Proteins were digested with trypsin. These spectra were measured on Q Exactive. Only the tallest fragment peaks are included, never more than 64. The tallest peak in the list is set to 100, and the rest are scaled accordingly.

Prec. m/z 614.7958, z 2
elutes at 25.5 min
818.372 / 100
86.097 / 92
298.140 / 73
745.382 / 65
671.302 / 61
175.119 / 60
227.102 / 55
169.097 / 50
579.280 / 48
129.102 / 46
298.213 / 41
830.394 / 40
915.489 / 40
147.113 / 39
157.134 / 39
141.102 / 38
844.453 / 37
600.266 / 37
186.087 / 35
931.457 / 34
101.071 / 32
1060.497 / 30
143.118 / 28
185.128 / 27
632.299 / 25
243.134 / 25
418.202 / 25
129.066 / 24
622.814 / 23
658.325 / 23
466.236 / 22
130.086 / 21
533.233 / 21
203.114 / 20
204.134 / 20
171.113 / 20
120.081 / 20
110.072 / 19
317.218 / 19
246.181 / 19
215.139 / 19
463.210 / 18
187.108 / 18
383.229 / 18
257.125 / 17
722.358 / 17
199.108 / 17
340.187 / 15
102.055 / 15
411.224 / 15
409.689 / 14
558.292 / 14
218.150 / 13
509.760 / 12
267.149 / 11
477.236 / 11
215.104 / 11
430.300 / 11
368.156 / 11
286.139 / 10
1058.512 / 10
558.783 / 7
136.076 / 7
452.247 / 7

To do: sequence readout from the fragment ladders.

The uncharged mass of the precursor at m/z 614.7958 (2+) is 1227.577 Da.

Series: y; read from: C-terminus; start: water plus a proton (19.018):
y1 175.119: +156.101 = R
y3 463.210: +288.091 = a gap that may be C(+57.02) + Q (this step gives no order)
y4 600.266: +137.056 = H
y5 671.302: +71.036 = A
y6 818.372: +147.070 = F
y7 931.457: +113.085 = L/I
y8 1060.497: +129.040 = E
Last y ion to MH+: 168.09 = a gap that may be A + P (this step gives no order)

Starting from a proton (1.007), the b series reads from the N-terminus:
b2 169.097: +168.090 = a gap that may be A + P (this step gives no order)
b3 298.140: +129.043 = E
b4 411.224: +113.084 = L/I
b5 558.292: +147.068 = F

These steps get as far as [168.090 Da]ELFAH[288.091 Da]R, leaving the gaps open. Mass does not tell L from I, so L stands for either.

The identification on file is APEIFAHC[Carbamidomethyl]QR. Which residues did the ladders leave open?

The gap of 168.090 is AP, calculated 168.090.
The gap of 288.091 is C[Carbamidomethyl]Q, calculated 288.089.
Total: 1227.582 Da calculated, 1227.577 Da from the precursor.

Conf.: very strong
Fragment matches:
175.12: y1
463.21: y3
600.27: y4
671.30: y5
818.37: y6
409.69: y6²⁺
931.46: y7
466.24: y7²⁺
1060.50: y8
579.28: y9²⁺
169.10: b2
298.14: b3
411.22: b4
558.29: b5
141.10: a2
383.23: a4
199.11: int(PE-CO)
215.14: int(EI-CO)
227.10: int(PE)
243.13: int(EI)
340.19: int(PEI)
86.10: immonium L/I
101.07: immonium Q
102.06: immonium E
110.07: immonium H
120.08: immonium F
Likely also present: GAGQAVLVDQDR, charge 2, m/z 614.82; its peaks: b2 129.07, b3 186.09, y3 418.20, y4 533.23, y5 632.30, y6 745.38, y7 844.45, y8 915.49